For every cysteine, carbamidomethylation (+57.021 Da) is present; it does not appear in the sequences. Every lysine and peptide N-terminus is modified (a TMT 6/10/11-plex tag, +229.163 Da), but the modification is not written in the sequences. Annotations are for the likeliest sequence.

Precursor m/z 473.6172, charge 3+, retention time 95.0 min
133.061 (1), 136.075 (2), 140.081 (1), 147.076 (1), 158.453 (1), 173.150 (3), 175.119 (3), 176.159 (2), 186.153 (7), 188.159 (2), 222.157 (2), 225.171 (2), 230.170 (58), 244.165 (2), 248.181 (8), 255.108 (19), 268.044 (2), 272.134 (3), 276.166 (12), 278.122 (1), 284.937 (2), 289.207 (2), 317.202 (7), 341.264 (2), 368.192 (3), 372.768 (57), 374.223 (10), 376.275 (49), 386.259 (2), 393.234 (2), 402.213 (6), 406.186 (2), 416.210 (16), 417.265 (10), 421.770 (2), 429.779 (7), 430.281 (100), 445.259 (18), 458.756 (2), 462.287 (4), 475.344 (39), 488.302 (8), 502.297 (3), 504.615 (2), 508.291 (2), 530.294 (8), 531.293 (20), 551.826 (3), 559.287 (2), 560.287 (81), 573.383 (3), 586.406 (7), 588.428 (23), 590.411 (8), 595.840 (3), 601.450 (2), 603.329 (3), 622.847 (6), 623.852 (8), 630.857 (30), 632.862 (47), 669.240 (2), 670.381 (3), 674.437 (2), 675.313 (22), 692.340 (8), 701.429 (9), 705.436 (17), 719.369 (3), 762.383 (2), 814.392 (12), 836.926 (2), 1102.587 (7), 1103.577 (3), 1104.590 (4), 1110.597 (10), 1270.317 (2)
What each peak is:
mz,ion
376.275,y1
475.344,y2
588.428,y3
372.768,y4++
430.281,y5++
551.826,y8++
317.202,b1
374.223,b2
445.259,b3
560.287,b4
675.313,b5
416.210,b6++
421.770,y5-NH3++
814.392,b6-NH3
289.207,a1
417.265,a3
272.134,internal DR
230.170,intact tag
Likeliest peptide: SGADDRLVK [99%]
PTMs: only the fixed ones; Elemental formula: C55[13C]8H109N15[15N]2O19; Monoisotopic mass: 1417.8295 Da; Matched intensity: 60%; Termini: one end was not made by the enzyme

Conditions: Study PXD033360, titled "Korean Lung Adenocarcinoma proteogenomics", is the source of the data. Sample: Homo sapiens. Sample details: material: lung tissue; clinical group: never-smoker lung adenocarcinoma without EGFR or ALK alteration; extract: tryptic peptides, high-pH reversed-phase fraction, global proteome; fraction: 11. Digestion was done with trypsin. Spectra were recorded on Q Exactive using HCD fragmentation.